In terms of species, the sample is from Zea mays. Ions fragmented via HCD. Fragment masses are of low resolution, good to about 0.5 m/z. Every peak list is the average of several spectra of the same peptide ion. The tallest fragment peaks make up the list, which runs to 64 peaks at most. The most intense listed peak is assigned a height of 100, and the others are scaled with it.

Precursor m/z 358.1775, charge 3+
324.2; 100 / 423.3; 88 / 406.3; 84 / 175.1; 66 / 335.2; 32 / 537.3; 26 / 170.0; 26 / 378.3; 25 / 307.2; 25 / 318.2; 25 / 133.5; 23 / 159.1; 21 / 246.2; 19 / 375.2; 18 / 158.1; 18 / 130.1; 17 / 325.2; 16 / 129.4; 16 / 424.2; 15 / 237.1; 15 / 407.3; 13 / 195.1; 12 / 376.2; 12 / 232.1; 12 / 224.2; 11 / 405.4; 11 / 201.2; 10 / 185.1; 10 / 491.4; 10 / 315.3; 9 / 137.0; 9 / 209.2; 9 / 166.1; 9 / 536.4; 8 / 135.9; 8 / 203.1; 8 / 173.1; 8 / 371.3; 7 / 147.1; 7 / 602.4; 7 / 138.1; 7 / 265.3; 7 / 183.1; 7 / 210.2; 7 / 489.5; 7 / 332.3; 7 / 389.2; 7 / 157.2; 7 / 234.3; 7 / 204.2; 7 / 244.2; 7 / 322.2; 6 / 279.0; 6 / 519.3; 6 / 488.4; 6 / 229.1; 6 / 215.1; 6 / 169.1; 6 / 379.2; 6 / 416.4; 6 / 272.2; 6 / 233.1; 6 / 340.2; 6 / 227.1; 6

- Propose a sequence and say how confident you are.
  1) WHVIMAC(cam)R (0.99)

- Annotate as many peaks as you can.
  175.1 = y1, 318.2 = y2-NH3, 324.2 = b2, 335.2 = y2, 375.2 = y6++, 389.2 = y3-NH3, 406.3 = y3, 407.3 = y3 iso1, 423.3 = b3, 424.2 = b3 iso1, 536.4 = b4, 537.3 = y4

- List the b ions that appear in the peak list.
  b2, b3 and b4.

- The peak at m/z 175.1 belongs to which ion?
  mz=175.1; ion=y1; description=the last residue (R), charge 1+

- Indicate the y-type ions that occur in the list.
  y1, y2, y3, y4 and y6.